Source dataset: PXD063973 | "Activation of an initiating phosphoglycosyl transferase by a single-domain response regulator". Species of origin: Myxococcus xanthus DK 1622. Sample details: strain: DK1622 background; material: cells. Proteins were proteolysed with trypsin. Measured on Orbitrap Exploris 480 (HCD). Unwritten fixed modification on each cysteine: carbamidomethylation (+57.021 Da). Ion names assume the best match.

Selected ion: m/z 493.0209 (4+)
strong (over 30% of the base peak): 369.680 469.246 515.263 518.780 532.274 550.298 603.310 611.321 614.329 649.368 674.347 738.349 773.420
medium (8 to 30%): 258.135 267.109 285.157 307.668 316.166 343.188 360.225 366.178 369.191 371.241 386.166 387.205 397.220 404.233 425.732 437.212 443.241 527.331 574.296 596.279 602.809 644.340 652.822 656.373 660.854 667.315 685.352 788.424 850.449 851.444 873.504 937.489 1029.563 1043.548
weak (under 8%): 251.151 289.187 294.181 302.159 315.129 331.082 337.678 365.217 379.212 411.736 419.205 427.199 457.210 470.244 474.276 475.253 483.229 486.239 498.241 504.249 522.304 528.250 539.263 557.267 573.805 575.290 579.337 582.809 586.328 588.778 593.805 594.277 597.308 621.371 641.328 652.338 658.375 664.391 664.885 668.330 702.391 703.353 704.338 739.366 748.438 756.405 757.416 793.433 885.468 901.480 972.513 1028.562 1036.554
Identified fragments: b2 = 267.109, int VGQ = 285.157, b3 = 366.178, y3 = 371.241, y7^2+ = 397.220, b4-H2O = 419.205, y8^2+ = 425.732, b4 = 437.212, y9^2+ = 469.246, y10^2+ = 518.780, a5 = 522.304, y5 = 527.331, b5 = 550.298, y11-H2O^2+ = 573.805, y11-NH3^2+ = 574.296, y11^2+ = 582.809, y12-NH3^2+ = 602.809, y12^2+ = 611.321, a6 = 621.371, b6 = 649.368, y13-NH3^2+ = 652.338, y6 = 656.373, y13^2+ = 660.854, b7 = 748.438, y7 = 793.433, y8 = 850.449, y9 = 937.489, y10 = 1036.554
Sequence: EHVALVVGQVSGHEGVPVR
Certainty: 0.99
Error: +0.2 ppm
Explained intensity: 32%
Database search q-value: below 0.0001
Organism: Myxococcus xanthus
Observed mass: 1968.054 Da
Order not shown by the fragments: E1-H2, G15-V16, P17-R19
Further peaks fit a co-eluting peptide: STPFAAQVAAGDAAAK/3 at m/z 492.59, with y3 = 289.187, y4 = 360.225, y5 = 475.253, b5 = 504.249, y6 = 532.274, y7 = 603.310, y8 = 674.347, y9 = 773.420, y10 = 901.480, y11 = 972.513, y12 = 1043.548